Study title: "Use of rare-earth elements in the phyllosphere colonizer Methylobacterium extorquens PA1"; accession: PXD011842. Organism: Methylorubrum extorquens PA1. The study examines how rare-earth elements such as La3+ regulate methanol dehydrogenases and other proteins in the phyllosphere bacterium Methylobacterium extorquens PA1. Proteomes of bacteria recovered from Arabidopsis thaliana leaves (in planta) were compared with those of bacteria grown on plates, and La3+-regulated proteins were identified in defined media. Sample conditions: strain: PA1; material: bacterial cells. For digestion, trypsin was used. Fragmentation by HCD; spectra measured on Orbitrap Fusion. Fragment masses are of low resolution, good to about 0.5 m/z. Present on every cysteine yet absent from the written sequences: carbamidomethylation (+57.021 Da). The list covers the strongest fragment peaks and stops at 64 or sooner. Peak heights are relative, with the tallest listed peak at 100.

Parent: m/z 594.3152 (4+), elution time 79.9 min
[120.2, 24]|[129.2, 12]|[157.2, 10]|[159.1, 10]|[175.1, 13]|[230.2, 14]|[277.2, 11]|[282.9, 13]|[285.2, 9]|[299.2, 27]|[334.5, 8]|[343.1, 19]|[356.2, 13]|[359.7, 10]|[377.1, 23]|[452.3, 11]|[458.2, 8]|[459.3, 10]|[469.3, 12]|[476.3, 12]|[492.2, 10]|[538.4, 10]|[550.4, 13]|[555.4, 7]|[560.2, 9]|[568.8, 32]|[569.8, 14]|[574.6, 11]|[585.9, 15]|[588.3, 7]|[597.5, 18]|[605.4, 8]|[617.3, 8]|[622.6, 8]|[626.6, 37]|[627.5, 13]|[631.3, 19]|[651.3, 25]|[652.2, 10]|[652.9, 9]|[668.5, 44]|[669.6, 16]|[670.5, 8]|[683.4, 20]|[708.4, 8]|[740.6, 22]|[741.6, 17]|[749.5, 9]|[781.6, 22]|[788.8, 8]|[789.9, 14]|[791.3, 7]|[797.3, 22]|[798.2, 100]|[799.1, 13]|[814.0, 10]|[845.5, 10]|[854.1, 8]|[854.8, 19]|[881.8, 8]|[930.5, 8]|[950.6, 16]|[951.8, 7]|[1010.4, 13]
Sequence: KNIIQALNDLDWGNKTMMIR (firm)
Modifications: none
Chemical formula: C103H172N30O30S2
Calculated monoisotopic mass: 2373.2297 Da
Error: +0.8 ppm
Matched intensity: 37%
Bonds covered: 11 of 19
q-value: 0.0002
From protein: CoA ester lyase (mclA, P71503)
Taxon: Methylorubrum extorquens
Measured neutral mass: 2373.232 Da
Fragment assignments:
[120.2, 24] [?]|[129.2, 12] [?]|[157.2, 10] [y1-H2O]|[159.1, 10] [W immonium]|[175.1, 13] [y1]|[230.2, 14] [?]|[277.2, 11] [?]|[282.9, 13] [?]|[285.2, 9] [?]|[299.2, 27] [b5++]|[334.5, 8] [?]|[343.1, 19] [?]|[356.2, 13] [b3]|[359.7, 10] [?]|[377.1, 23] [?]|[452.3, 11] [b4-NH3]|[458.2, 8] [?]|[459.3, 10] [?]|[469.3, 12] [?]|[476.3, 12] [?]|[492.2, 10] [?]|[538.4, 10] [?]|[550.4, 13] [y4]|[555.4, 7] [?]|[560.2, 9] [?]|[568.8, 32] [y9++]|[569.8, 14] [?]|[574.6, 11] [?]|[585.9, 15] [?]|[588.3, 7] [?]|[597.5, 18] [b5]|[605.4, 8] [?]|[617.3, 8] [y10-H2O++]|[622.6, 8] [?]|[626.6, 37] [y10++]|[627.5, 13] [?]|[631.3, 19] [?]|[651.3, 25] [y5]|[652.2, 10] [y5 M+1]|[652.9, 9] [?]|[668.5, 44] [b6]|[669.6, 16] [b6 M+1]|[670.5, 8] [?]|[683.4, 20] [?]|[708.4, 8] [?]|[740.6, 22] [y12++]|[741.6, 17] [?]|[749.5, 9] [?]|[781.6, 22] [b7]|[788.8, 8] [?]|[789.9, 14] [?]|[791.3, 7] [?]|[797.3, 22] [?]|[798.2, 100] [?]|[799.1, 13] [?]|[814.0, 10] [?]|[845.5, 10] [?]|[854.1, 8] [?]|[854.8, 19] [?]|[881.8, 8] [?]|[930.5, 8] [?]|[950.6, 16] [y8]|[951.8, 7] [?]|[1010.4, 13] [y17++]